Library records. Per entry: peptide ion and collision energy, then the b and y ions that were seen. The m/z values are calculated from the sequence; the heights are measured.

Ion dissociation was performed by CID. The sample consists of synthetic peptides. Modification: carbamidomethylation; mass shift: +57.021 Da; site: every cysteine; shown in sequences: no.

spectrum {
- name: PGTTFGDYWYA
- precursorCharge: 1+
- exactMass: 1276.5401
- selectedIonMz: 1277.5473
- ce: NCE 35
mz	INTENSITY	Annotation
504.2453	9	b5
561.2667	9	b6
676.2937	100	b7
839.3570	36	b8
921.3777	9	y7
1022.4254	4	y8
1025.4363	69	b9
1123.4731	5	y9
1180.4945	2	y10
1188.4996	79	b10
}

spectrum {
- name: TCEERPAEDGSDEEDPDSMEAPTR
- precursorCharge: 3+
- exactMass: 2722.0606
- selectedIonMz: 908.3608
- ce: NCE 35
mz	INTENSITY	Annotation
373.2194	24	y3
444.2565	25	y4
502.2293	24	y9^2
520.1708	2	b4
544.7193	1	b9^2
559.7428	7	y10^2
573.2991	21	y5
616.7460	2	b11^2
624.2640	1	y11^2
674.2595	10	b12^2
676.2719	15	b5
688.7853	1	y12^2
704.3396	14	y6
738.7808	16	b13^2
746.2988	2	y13^2
773.3246	1	b6
789.8148	3	y14^2
791.3716	19	y7
803.3021	35	b14^2
818.3256	4	y15^2
844.3618	8	b7
860.8156	100	b15^2
875.8391	4	y16^2
940.3604	2	y17^2
966.8554	10	b17^2
973.4044	11	b8
975.8789	2	y18^2
1003.4513	85	y9
1010.3715	11	b18^2
1024.4053	12	y19^2
1075.8917	12	b19^2
1088.4313	8	b9
1102.4558	6	y20^2
1118.4783	34	y10
1140.4130	28	b20^2
1145.4528	3	b10
1166.9772	18	y21^2
1175.9315	44	b21^2
1231.4984	12	y22^2
1232.4849	8	b11
1247.5209	13	y11
1274.9818	3	b23^2
1347.5117	5	b12
1376.5635	2	y12
1476.5543	2	b13
1605.5969	4	b14
1635.6439	1	y15
1720.6239	12	b15
}

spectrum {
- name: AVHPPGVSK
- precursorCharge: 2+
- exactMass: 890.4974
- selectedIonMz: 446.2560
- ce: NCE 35
mz	INTENSITY	Annotation
147.1128	1	y1
171.1128	1	b2
234.1448	1	y2
292.6738	3	y6^2
308.1717	38	b3
361.2032	100	y7^2
390.2347	1	y4
405.2245	1	b4
410.7374	2	y8^2
487.2875	3	y5
584.3402	75	y6
658.3671	2	b7
721.3992	5	y7
745.3992	2	b8
}

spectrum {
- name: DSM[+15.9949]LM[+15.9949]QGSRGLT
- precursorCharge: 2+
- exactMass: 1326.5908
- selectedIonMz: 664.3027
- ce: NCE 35
mz	INTENSITY	Annotation
350.1017	2	b3
446.2722	3	y4
463.1857	1	b4
519.7208	3	b9^2
533.3042	2	y5
548.2315	32	b10^2
563.2732	5	y10^2
604.7736	100	b11^2
606.7892	4	y11^2
610.2211	6	b5
718.3842	6	y7
738.2797	3	b6
795.3011	2	b7
865.4196	4	y8
882.3332	2	b8
978.5037	3	y9
1038.4343	8	b9
1095.4558	6	b10
1208.5398	1	b11
}

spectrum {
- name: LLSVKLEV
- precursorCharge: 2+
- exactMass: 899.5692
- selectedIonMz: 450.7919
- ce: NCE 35
mz	INTENSITY	Annotation
227.1754	35	b2
314.2074	3	b3
392.2524	9	b7^2
394.2498	2	y7^2
488.3079	3	y4
587.3763	4	y5
654.4549	2	b6
674.4083	100	y6
783.4974	7	b7
787.4924	2	y7
}

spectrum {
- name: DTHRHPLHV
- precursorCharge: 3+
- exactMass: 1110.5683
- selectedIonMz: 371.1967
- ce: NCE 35
mz	INTENSITY	Annotation
118.0863	10	y1
217.0819	3	b2
233.1446	28	y4^2
255.1452	9	y2
301.6741	9	y5^2
324.1541	25	b5^2
354.1408	10	b3
379.7246	6	y6^2
429.2225	13	b7^2
448.2541	24	y7^2
465.2820	22	y4
497.7519	100	b8^2
498.7780	60	y8^2
510.2419	3	b4
647.3008	9	b5
857.4377	6	b7
}

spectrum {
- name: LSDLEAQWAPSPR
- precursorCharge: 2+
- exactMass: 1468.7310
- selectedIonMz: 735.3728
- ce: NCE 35
mz	INTENSITY	Annotation
272.1717	5	y2
316.1503	2	b3
359.2037	2	y3
429.2344	2	b4
456.2565	100	y4
527.2936	46	y5
558.2770	5	b5
629.3141	5	b6
678.8307	2	y12^2
713.3729	23	y6
757.3727	9	b7
841.4315	11	y7
912.4686	13	y8
943.4520	27	b8
1014.4891	71	b9
1041.5112	8	y9
1111.5419	2	b10
1198.5739	6	b11
1269.6222	1	y11
}